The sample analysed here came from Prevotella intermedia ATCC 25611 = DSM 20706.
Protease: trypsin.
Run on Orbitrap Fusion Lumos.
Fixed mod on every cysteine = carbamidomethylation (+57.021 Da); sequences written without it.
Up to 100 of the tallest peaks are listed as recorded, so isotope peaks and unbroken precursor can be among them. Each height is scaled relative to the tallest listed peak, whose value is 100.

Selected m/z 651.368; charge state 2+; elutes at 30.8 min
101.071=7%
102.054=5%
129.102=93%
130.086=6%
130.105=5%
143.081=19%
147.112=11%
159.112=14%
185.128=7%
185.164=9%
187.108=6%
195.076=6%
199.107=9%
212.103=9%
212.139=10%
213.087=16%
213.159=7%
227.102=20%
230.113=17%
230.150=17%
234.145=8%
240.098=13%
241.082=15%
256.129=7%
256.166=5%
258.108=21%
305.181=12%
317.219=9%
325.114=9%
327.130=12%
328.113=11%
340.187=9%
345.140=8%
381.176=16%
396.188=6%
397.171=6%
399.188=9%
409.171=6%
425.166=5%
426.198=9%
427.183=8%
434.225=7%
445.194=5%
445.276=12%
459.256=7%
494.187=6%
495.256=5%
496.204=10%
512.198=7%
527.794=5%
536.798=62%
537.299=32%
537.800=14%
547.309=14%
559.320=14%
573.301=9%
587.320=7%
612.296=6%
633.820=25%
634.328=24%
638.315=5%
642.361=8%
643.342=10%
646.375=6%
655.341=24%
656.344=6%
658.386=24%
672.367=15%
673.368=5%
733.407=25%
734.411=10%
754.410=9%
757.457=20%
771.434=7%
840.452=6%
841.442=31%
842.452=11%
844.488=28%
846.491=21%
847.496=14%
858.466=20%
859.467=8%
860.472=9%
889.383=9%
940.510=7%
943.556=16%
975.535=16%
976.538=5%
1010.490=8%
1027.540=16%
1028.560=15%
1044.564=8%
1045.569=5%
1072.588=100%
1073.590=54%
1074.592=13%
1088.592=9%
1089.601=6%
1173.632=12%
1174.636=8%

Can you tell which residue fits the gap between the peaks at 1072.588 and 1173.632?
Measured gap 101.044 versus residue mass 101.048: a match to threonine (T).

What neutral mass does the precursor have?
With 1.00728 as the proton mass, (m/z − 1.00728) × 2 = 1300.721 Da.

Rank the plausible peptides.
KTPELSVLEASK
P(correct): 99%

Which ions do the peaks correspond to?
102.054 -> immonium E; 129.102 -> y1-H2O; 130.086 -> y1-NH3; 130.105 -> y1-H2O isotope; 147.112 -> y1; 212.139 -> b2-H2O; 230.150 -> b2; 234.145 -> y2; 305.181 -> y3; 340.187 -> internal-PEL; 434.225 -> y4; 527.794 -> y10-H2O 2+; 536.798 -> y10 2+; 537.299 -> y10 2+ isotope; 537.800 -> y10 2+ 2nd isotope; 547.309 -> y5; 587.320 -> y11 2+; 642.361 -> precursor-H2O 2+; 646.375 -> y6; 733.407 -> y7; 734.411 -> y7 isotope; 846.491 -> y8; 847.496 -> y8 isotope; 975.535 -> y9; 976.538 -> y9 isotope; 1072.588 -> y10; 1073.590 -> y10 isotope; 1074.592 -> y10 2nd isotope; 1173.632 -> y11; 1174.636 -> y11 isotope